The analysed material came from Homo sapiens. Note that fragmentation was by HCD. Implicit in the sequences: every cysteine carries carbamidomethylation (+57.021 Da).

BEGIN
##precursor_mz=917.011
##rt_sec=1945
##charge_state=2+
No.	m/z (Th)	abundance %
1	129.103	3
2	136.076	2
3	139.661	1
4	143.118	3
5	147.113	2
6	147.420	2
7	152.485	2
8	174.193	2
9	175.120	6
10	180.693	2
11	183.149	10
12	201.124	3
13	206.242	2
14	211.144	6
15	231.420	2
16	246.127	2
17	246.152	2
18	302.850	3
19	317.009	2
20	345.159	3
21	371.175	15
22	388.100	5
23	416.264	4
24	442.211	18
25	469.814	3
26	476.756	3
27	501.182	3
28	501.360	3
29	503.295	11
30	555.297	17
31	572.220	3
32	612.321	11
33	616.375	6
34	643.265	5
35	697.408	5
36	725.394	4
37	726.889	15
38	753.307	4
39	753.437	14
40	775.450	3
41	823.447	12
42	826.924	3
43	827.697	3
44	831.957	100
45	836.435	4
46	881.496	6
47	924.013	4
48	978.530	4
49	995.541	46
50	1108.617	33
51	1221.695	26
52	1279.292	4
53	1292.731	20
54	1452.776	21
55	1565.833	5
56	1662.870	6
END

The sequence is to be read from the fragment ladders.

With m/z 917.011 and charge 2+, the precursor has a neutral mass of 1832.007 Da.

y series (read from the C-terminus; start 19.018, water plus a proton):
y1 175.120: +156.102 = R
y2 246.152: +71.032 = A
y4 416.264: +170.112 = a gap (could be A + V, or G + L/I, in either order)
y5 503.295: +87.031 = S
y6 616.375: +113.080 = L/I
y7 753.437: +137.062 = H
y8 881.496: +128.059 = Q
y9 995.541: +114.045 = N
y10 1108.617: +113.076 = L/I
y11 1221.695: +113.078 = L/I
y12 1292.731: +71.036 = A
y13 1452.776: +160.045 = C(+57.02)
Gap from the last y ion to MH+: 380.24 = a gap that this step does not resolve

For the b series, read from the N-terminus and start from a proton (1.007):
b ion 612.321: +611.314 = a gap that this step does not resolve
b ion 725.394: +113.073 = L/I

These steps get as far as (380.24 Da)CALLNQHLS(170.112 Da)AR, leaving the gaps open. L = Leu or Ile.

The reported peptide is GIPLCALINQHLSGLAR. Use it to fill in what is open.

380.24 = GIPL (calculated 380.242)
170.112 = GL (calculated 170.106)
Its calculated mass is 1832.009 Da, and the precursor gives 1832.007.

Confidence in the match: almost certain, 99%
Assignments: [(175.120, "y1"), (246.152, "y2"), (416.264, "y4"), (503.295, "y5"), (616.375, "y6"), (753.437, "y7"), (881.496, "y8"), (995.541, "y9"), (1108.617, "y10"), (1221.695, "y11"), (1292.731, "y12"), (1452.776, "y13"), (726.889, "y13++"), (1565.833, "y14"), (831.957, "y15++"), (612.321, "b6"), (725.394, "b7"), (978.530, "y9-NH3"), (823.447, "y15-NH3++"), (143.118, "a2"), (697.408, "a7"), (183.149, "internal IP-CO"), (201.124, "internal LS"), (211.144, "internal IP"), (345.159, "internal LCA"), (371.175, "internal PLC"), (442.211, "internal PLCA"), (555.297, "internal PLCAL")]